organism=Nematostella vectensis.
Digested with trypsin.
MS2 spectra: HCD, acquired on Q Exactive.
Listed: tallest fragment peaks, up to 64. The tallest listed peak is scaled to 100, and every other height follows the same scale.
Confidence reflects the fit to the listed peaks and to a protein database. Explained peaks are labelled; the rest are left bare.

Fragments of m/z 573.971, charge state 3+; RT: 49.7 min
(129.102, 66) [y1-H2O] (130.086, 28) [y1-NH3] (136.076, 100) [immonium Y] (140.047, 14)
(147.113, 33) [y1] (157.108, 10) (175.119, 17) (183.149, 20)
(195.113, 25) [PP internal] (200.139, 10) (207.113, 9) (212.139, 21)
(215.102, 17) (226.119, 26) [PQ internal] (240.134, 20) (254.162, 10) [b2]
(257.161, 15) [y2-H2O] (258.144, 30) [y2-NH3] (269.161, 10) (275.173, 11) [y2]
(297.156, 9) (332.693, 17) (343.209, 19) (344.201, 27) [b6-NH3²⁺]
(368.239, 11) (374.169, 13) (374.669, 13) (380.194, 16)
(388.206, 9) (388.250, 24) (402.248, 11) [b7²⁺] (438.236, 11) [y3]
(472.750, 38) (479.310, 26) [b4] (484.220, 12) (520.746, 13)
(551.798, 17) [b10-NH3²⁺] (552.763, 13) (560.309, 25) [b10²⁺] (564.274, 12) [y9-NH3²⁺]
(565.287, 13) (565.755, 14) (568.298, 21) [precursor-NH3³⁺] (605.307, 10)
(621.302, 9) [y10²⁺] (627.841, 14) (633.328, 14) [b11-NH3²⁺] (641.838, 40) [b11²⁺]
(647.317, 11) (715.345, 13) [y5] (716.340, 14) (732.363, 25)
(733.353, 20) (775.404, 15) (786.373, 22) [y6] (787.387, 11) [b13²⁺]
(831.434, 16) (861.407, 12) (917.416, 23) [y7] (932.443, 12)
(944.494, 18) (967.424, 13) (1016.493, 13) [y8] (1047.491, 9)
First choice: RPPKPQVMANYYQK - very high
Theoretical neutral mass: 1718.8926 Da
Explained intensity: 53%
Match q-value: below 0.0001